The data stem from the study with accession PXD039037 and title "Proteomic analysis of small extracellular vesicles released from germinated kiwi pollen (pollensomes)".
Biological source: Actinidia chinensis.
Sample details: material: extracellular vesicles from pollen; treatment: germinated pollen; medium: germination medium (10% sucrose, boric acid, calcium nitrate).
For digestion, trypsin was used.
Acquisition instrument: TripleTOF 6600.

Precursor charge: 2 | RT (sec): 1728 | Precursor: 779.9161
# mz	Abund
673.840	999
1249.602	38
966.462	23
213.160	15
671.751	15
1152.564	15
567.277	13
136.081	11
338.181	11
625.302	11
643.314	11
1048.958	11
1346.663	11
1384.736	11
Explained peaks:
b2: 213.160
y2: 338.181
y4: 567.277
y11++: 625.302
y12++: 673.840
y8: 966.462
y10: 1152.564
y11: 1249.602
y12: 1346.663
b13: 1384.736
Top hit: LVPPSVADNVTQYR
Probability correct: 99%
Not ruled out: none
Mods: none
Share of listed intensity explained: 96%
Bond coverage: 7 of 13
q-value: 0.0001
Organism: Actinidia chinensis